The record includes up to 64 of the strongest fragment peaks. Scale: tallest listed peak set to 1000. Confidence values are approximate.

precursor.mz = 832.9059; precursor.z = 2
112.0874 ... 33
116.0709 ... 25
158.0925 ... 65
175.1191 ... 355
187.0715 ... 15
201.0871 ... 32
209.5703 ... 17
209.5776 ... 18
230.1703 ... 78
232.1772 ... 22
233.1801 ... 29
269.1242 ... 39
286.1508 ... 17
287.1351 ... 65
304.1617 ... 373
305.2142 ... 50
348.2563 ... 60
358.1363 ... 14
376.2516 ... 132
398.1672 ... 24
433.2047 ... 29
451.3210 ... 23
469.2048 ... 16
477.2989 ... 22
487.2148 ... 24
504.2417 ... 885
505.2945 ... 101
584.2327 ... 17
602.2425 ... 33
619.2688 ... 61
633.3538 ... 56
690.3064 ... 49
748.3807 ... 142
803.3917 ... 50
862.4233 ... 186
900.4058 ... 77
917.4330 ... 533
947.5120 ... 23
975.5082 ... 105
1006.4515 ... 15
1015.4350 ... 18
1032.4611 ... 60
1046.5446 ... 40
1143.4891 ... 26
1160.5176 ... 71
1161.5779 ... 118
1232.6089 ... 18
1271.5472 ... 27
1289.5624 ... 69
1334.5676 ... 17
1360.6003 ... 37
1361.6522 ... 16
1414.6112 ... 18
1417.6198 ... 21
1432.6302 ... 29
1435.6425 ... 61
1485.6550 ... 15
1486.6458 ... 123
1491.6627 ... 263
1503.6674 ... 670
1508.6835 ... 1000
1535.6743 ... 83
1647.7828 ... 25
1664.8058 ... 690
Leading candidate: [+304.2071]-AEQDNLADAEER
Posterior probability: 0.99
PTMs: a TMTpro tag on the N-terminus | Elemental formula: C61[13C]7H110N18[15N]2O28 | Calculated mass: 1663.7974 Da | Bonds covered: 11 of 11 | Termini: one end was not made by the enzyme | Order not shown by the fragments: none
Interpreted peaks:
- immonium R-NH3, 112.0874
- y1-NH3, 158.0925
- y1, 175.1191
- internal AD, 187.0715
- internal AE, 201.0871
- y2-H2O, 286.1508
- y2-NH3, 287.1351
- y2, 304.1617
- whole tag, 305.2142
- a1, 348.2563
- internal QDN, 358.1363
- b1, 376.2516
- y3, 433.2047
- a2, 477.2989
- y4-NH3, 487.2148
- y4, 504.2417
- b2, 505.2945
- y5-NH3, 602.2425
- y5, 619.2688
- b3, 633.3538
- y6, 690.3064
- b4, 748.3807
- y7, 803.3917
- b5, 862.4233
- y8-NH3, 900.4058
- y8, 917.4330
- a6, 947.5120
- b6, 975.5082
- y9-NH3, 1015.4350
- y9, 1032.4611
- b7, 1046.5446
- y10-NH3, 1143.4891
- y10, 1160.5176
- b8, 1161.5779
- b9, 1232.6089
- y11-H2O, 1271.5472
- y11, 1289.5624
- b10, 1361.6522
- precursor, 1664.8058

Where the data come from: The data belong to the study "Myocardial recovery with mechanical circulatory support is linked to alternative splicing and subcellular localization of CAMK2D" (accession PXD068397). Sample origin: Homo sapiens. The study seeks molecular signatures of myocardial recovery (reverse remodeling) after left ventricular assist device support in heart failure. Paired pre- and post-LVAD myocardial samples from responders and non-responders, plus non-failing control hearts, were profiled by RNA-seq and TMT proteomics and phosphoproteomics, with follow-up in rodent cardiomyocytes and engineered heart tissues. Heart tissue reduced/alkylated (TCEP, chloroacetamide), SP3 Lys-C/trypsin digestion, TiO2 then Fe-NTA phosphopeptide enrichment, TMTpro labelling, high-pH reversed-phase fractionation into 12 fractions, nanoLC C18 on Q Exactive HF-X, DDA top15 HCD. Cleavage enzyme: trypsin. The peptides were measured on Q Exactive HF-X. Charge deconvolution was applied to those fragments whose charge was readable.